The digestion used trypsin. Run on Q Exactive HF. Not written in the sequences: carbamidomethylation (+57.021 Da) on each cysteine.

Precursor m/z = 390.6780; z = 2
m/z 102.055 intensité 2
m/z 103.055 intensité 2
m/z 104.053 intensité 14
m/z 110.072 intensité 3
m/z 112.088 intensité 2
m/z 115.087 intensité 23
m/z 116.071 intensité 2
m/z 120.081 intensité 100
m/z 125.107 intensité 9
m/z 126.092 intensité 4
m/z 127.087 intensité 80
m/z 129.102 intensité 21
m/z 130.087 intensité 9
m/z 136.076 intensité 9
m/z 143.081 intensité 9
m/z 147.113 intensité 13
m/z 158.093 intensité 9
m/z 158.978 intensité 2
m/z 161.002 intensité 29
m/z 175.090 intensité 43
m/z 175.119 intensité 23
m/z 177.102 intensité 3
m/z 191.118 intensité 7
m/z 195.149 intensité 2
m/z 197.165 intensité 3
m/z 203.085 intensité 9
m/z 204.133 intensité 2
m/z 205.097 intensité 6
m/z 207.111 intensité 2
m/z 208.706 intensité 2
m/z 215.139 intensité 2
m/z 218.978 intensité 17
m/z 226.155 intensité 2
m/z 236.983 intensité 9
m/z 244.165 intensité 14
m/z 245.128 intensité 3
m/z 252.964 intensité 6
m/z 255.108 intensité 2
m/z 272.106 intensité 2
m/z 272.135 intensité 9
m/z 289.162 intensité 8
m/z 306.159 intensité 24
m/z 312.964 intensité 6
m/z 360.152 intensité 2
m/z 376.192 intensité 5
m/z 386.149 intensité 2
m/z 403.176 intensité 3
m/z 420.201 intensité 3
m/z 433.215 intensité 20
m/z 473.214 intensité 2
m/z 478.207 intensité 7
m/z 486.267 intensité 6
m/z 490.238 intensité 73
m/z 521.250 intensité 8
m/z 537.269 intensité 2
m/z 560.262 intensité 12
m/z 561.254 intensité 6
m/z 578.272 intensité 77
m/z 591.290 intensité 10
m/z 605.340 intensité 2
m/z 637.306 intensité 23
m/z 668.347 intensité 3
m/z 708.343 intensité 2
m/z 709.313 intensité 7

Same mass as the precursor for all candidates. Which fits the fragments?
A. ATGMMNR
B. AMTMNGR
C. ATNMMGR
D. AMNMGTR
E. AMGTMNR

Answer: E (AMGTMNR). Tally of matched b and y ions: 4 for A, 4 for B, 2 for C, 4 for D and 7 for E.

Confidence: high
Annotation:
578.27: y5+
175.09: a2+
175.12: y1+
104.05: Imm-M
560.26: y5-H2O+
272.14: y2-NH3+
203.09: b2+
158.09: y1-NH3+
521.25: y4+
289.16: y2+
709.31: y6+
420.20: y3+
403.18: y3-NH3+
112.09: Imm-R-NH3
Apparently also in the isolation window: AAFGGSGGR, 2+, precursor 390.19. Ions: b2+ 143.08, y4+ 376.19, y5+ 433.22, y6+ 490.24, y7+ 637.31, y8+ 708.34